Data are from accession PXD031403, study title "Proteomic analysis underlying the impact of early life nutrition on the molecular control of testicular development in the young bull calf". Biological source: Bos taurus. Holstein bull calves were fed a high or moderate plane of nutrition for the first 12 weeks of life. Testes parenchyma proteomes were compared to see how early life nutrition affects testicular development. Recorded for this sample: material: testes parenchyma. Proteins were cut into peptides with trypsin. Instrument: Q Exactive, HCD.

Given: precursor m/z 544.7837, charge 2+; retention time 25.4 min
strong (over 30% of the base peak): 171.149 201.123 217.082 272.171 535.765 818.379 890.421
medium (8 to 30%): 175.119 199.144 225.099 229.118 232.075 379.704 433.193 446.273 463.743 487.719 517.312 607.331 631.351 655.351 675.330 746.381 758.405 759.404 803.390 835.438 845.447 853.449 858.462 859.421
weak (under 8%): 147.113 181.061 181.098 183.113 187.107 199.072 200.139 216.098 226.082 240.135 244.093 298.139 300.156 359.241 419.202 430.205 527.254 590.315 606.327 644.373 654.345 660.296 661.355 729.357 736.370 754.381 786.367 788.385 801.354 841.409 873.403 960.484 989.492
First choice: VVSQEEIER
Estimated confidence: very high
Formula: C45H77N13O18
Calculated monoisotopic mass: 1087.5510 Da
Precursor mass error: +1.7 ppm
Intensity explained: 24%
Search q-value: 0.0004
Protein match: ATP binding cassette subfamily B member 1 (ABCB1, A0A3Q1MAB2)
Residues: 1134-1142
Taxon: Bos taurus
Stretches of unproven order: E5-E8
Identified fragments:
| m/z | ion |
|---|---|
| 171.149 | a2 |
| 175.119 | y1 |
| 199.144 | b2 |
| 675.330 | y5 |
| 786.367 | y6-NH3 |
| 803.390 | y6 |
| 873.403 | y7-NH3 |
| 890.421 | y7 |
| 989.492 | y8 |
Probably co-isolated: QDVDNASLAR [z=2] - b2 244.093, y3 359.241, y4 446.273, y5 517.312, y6 631.351, y7 746.381, y8 845.447